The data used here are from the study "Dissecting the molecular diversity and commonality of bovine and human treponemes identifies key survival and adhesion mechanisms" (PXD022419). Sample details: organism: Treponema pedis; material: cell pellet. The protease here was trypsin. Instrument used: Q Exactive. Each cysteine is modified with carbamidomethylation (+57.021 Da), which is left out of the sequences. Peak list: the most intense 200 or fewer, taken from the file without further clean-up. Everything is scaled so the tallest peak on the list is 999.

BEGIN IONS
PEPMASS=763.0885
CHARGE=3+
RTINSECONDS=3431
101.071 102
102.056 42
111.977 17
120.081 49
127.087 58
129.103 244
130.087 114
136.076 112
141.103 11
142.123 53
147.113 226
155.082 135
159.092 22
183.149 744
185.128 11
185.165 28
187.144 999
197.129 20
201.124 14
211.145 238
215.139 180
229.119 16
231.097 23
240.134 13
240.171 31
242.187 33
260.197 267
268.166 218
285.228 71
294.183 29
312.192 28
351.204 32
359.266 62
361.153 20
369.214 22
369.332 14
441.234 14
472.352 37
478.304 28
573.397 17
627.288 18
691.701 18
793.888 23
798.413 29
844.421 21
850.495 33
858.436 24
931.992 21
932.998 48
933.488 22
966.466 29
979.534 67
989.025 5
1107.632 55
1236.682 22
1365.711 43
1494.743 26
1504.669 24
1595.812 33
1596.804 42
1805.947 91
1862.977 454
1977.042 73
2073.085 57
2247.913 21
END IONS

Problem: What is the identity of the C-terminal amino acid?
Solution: K = lysine.

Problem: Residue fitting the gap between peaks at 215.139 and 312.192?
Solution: The interval measures 97.053 and matches proline (P), residue mass 97.053.

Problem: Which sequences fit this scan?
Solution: {"TIPLGPLTEEEKENYTLVLK": "99%"}

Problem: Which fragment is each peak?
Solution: 102.056 -> immonium E; 127.087 -> internal GP-CO; 129.103 -> y1-H2O; 130.087 -> y1-NH3; 136.076 -> immonium Y; 147.113 -> y1; 155.082 -> internal GP; 183.149 -> internal IP-CO; 187.144 -> a2; 197.129 -> b2-H2O; 211.145 -> internal IP; 215.139 -> b2; 231.097 -> internal TE; 242.187 -> y2-H2O; 260.197 -> y2; 268.166 -> internal PLG; 294.183 -> b3-H2O; 312.192 -> b3; 359.266 -> y3; 369.214 -> internal GPLT; 441.234 -> internal PLTE; 472.352 -> y4; 478.304 -> internal PLGPL; 573.397 -> y5; 798.413 -> y13 2+; 850.495 -> y7; 931.992 -> y16 2+; 979.534 -> y8; 1107.632 -> y9; 1236.682 -> y10; 1365.711 -> y11; 1595.812 -> y13; 1596.804 -> y13 isotope; 1805.947 -> y15; 1862.977 -> y16; 2073.085 -> y18

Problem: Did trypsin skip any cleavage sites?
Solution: The number of missed sites is 1: after K12.